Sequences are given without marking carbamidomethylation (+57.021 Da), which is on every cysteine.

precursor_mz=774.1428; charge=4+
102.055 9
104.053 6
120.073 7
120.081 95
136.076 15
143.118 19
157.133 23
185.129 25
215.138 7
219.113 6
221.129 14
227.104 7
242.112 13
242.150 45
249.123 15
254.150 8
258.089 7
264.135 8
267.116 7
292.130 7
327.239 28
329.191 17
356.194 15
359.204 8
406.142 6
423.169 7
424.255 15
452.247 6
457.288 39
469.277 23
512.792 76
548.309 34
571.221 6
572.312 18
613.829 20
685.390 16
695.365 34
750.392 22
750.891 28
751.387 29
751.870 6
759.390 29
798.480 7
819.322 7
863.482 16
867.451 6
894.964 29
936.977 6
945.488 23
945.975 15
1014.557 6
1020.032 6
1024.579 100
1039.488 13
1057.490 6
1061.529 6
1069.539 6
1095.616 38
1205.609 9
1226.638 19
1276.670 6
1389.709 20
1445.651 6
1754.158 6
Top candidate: LAGINPCTETFTGTLQYMAPEIIDKGPR, confident
Modifications: only the fixed ones
Elemental formula: C136H217N35O43S2
Intensity explained: 82%
Residues whose order the peaks leave open: L1-A2, I4-N5, P6-E9, G13-L15, P20-E21, G26-R28
Explained peaks:
102.055 9 imm. E
104.053 6 imm. M
120.073 7 unknown
120.081 95 imm. F
136.076 15 imm. Y
143.118 19 unknown
157.133 23 a2
185.129 25 b2
215.138 7 int TL
219.113 6 unknown
221.129 14 int TF-CO
227.104 7 unknown
242.112 13 unknown
242.150 45 b3
249.123 15 int TF
254.150 8 unknown
258.089 7 int PC
264.135 8 int QY-CO
267.116 7 unknown
292.130 7 int QY
327.239 28 unknown
329.191 17 y3
356.194 15 int AGIN
359.204 8 unknown
406.142 6 unknown
423.169 7 int QYM
424.255 15 unknown
452.247 6 b5-NH3
457.288 39 y4
469.277 23 b5
512.792 76 y9^2+
548.309 34 y10^2+
571.221 6 unknown
572.312 18 y5
613.829 20 y11^2+
685.390 16 y6
695.365 34 y12^2+
750.392 22 y13-H2O^2+
750.891 28 y13-NH3^2+
751.387 29 y13-NH3^2+ isotope
751.870 6 unknown
759.390 29 y13^2+
798.480 7 y7
819.322 7 unknown
863.482 16 unknown
867.451 6 unknown
894.964 29 y16^2+
936.977 6 y17-NH3^2+
945.488 23 y17^2+
945.975 15 unknown
1014.557 6 unknown
1020.032 6 unknown
1024.579 100 y9
1039.488 13 b10-H2O
1057.490 6 b10
1061.529 6 unknown
1069.539 6 y19^2+
1095.616 38 y10
1205.609 9 unknown
1226.638 19 y11
1276.670 6 unknown
1389.709 20 y12
1445.651 6 b14-H2O
1754.158 6 unknown

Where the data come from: This one is from Homo sapiens. Recorded for this sample: tag: HA. The protein sample was treated with trypsin for digestion. Fragmentation by HCD.